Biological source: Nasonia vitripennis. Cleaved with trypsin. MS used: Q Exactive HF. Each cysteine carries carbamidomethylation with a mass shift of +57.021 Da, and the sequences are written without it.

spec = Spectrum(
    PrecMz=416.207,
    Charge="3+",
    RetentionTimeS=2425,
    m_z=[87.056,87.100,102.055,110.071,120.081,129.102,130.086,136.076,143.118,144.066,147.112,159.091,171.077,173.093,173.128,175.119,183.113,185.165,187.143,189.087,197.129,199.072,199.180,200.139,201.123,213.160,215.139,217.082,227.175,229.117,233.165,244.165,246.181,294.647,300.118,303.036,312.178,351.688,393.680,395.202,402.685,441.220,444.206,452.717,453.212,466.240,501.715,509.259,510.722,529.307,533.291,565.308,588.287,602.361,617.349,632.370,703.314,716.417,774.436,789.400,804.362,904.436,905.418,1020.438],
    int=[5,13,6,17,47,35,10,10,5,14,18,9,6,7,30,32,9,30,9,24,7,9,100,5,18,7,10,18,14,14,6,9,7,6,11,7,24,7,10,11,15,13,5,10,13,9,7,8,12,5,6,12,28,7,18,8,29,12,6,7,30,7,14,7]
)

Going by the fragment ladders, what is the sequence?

The precursor at m/z 416.207 with charge 3+ has a neutral mass of 1245.599 Da.

The y ions, taken from the C-terminus, build up from water plus a proton (19.018):
y1 175.119: +156.101 = R
y2 312.178: +137.059 = H
y3 441.220: +129.042 = E
y4 588.287: +147.067 = F
y5 703.314: +115.027 = D
y6 804.362: +101.048 = T
y7 905.418: +101.056 = T
y8 1020.438: +115.020 = D
Going from the last y ion to the whole peptide (MH+): 226.17 = maybe L/I + L/I

The steps fix [gap 226.17]DTTDFEHR, where a mass stands for residues that they leave open.

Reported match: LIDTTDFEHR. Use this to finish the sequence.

- LI: calculated 226.168, observed 226.17
Calculated mass 1245.599 Da; observed 1245.599 Da.

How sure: firm
Fragment assignments: [(102.055, "immonium E"), (110.071, "immonium H"), (120.081, "immonium F"), (175.119, "y1"), (189.087, "int(DT-CO)"), (199.072, "int(DT-H2O)"), (199.180, "a2"), (201.123, "int(ID-CO)"), (217.082, "int(DT)"), (227.175, "b2"), (229.117, "int(ID)"), (294.647, "y4^2+"), (312.178, "y2"), (393.680, "y6-H2O^2+"), (402.685, "y6^2+"), (441.220, "y3"), (444.206, "y7-H2O^2+"), (453.212, "y7^2+"), (501.715, "y8-H2O^2+"), (510.722, "y8^2+"), (588.287, "y4"), (703.314, "y5"), (804.362, "y6"), (905.418, "y7"), (1020.438, "y8")]